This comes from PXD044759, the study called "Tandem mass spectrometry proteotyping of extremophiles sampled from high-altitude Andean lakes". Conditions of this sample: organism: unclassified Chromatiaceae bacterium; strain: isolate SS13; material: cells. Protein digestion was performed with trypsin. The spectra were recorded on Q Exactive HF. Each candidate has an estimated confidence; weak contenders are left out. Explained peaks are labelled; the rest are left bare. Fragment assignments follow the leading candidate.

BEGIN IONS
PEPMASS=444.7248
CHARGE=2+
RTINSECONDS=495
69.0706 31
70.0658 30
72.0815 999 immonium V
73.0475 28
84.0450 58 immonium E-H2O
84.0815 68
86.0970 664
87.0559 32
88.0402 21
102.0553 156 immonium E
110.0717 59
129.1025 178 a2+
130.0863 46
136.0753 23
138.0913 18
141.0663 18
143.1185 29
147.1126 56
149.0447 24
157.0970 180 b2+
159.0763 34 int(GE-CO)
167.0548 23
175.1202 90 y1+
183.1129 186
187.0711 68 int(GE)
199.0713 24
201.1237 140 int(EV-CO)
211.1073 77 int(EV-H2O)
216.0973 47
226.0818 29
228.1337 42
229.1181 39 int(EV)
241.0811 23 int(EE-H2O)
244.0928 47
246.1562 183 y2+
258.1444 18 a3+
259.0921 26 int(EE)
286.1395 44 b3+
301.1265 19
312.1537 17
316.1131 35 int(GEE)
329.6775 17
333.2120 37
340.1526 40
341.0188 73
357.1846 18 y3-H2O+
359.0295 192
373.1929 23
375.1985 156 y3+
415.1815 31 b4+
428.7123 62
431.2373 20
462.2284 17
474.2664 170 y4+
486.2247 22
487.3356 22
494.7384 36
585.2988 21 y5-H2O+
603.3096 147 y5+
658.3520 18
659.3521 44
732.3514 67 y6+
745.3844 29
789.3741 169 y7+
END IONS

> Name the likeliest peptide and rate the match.
  VGEEVEAR [0.99]

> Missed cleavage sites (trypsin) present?
Missed sites: 0.

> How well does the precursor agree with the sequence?
Error in ppm: +0.2 (calculated m/z 444.7247).

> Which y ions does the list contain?
y1, y2, y3, y4, y5, y6 and y7.

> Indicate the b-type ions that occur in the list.
b2, b3 and b4.